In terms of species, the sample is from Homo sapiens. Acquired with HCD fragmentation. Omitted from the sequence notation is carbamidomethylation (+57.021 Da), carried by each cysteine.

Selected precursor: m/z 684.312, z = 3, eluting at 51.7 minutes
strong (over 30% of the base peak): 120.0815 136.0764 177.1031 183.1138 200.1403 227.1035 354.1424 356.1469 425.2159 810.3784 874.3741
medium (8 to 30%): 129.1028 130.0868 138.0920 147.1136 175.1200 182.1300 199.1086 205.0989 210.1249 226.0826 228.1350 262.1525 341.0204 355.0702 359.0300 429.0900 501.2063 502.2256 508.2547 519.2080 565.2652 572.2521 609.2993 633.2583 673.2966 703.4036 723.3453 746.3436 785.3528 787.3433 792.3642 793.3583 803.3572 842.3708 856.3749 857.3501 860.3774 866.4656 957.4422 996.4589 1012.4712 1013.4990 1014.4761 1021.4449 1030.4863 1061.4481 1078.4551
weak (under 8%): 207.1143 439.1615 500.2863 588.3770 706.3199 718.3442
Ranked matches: {"QVPEEYGGLGFSNTM(+15.99)YSR": "99%"}
PTMs: oxidation on M15
Chemical formula: C89H131N23O31S
Calculated mass: 2049.9102 Da
Species: Homo sapiens
Precursor neutral mass: 2049.914 Da
Fragment matches: 175.1200 = y1 +R; 262.1525 = y2 +S; 425.2159 = y3 +Y; 572.2521 = y4 +M(+15.99); 673.2966 = y5 +T; 787.3433 = y6 +N; 874.3741 = y7 +S; 1021.4449 = y8 +F; 1078.4551 = y9 +G; 228.1350 = b2 +QV; 746.3436 = b6; 803.3572 = b7 +G; 860.3774 = b8 +G; 1030.4863 = b10 +LG; 508.2547 = y4-64; 609.2993 = y5-64; 723.3453 = y6-64; 810.3784 = y7-64; 856.3749 = y7-18; 857.3501 = y7-17; 957.4422 = y8-64; 502.2256 = y8-18^2+; 1061.4481 = y9-17; 210.1249 = b2-18; 565.2652 = b5-18; 785.3528 = b7-18; 842.3708 = b8-18; 1012.4712 = b10-18; 200.1403 = a2; 718.3442 = a6; 177.1031 = int GF-28; 199.1086 = int PE-28; 205.0989 = int GF; 227.1035 = int PE; 356.1469 = int PEE; 519.2080 = int PEEY; 633.2583 = int PEEYGG; 120.0815 = Imm-F; 136.0764 = Imm-Y